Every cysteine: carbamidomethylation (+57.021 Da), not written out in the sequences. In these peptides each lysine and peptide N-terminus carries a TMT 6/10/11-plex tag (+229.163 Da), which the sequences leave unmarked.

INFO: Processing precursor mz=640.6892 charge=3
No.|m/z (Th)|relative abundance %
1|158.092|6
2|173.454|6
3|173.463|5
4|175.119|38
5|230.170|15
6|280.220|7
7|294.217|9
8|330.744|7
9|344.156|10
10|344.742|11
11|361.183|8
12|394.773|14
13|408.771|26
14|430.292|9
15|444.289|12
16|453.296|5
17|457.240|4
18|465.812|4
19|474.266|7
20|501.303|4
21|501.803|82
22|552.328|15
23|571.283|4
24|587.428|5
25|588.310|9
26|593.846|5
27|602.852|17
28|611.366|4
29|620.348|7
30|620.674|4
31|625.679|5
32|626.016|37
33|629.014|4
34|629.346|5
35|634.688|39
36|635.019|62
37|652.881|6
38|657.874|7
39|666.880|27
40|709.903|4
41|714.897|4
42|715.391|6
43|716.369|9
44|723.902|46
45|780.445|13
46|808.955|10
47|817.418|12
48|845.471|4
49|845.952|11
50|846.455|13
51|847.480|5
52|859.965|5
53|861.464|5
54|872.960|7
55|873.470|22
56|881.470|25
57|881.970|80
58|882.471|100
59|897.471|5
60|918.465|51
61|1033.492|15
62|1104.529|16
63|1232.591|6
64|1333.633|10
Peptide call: KTQADTTQNLGER (confidence 0.99)
Modifications: only the fixed ones
Chemical formula: C74[13C]8H140N22[15N]2O28
Precursor mass error: -1.1 ppm
Backbone bonds with an ion: 12 of 12
Measured neutral mass: 1919.046 Da
Order not fixed by the main ion series: none
Fragment annotation: y1 175.119; y3 361.183; y4 474.266; y5 588.310; y6 716.369; y7 817.418; y8 918.465; y9 1033.492; y10 1104.529; y11 1232.591; y12 1333.633; b1 587.428; b1++ 294.217; b2++ 344.742; b3++ 408.771; b4++ 444.289; b5++ 501.803; b6++ 552.328; b7++ 602.852; b8++ 666.880; b9++ 723.902; b10++ 780.445; b11++ 808.955; b12++ 873.470; y1-NH3 158.092; y3-NH3 344.156; y4-NH3 457.240; y5-NH3 571.283; b7-H2O++ 593.846; b8-H2O++ 657.874; b9-H2O++ 714.897; b9-NH3++ 715.391; parent-H2O+++ 634.688; parent-NH3+++ 635.019; tag ion 230.170

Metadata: The sample originates from Homo sapiens. Recorded for this sample: material: sperm from semen; clinical group: normal. The peptides come from proteins digested with trypsin. Measured on Orbitrap Fusion (HCD).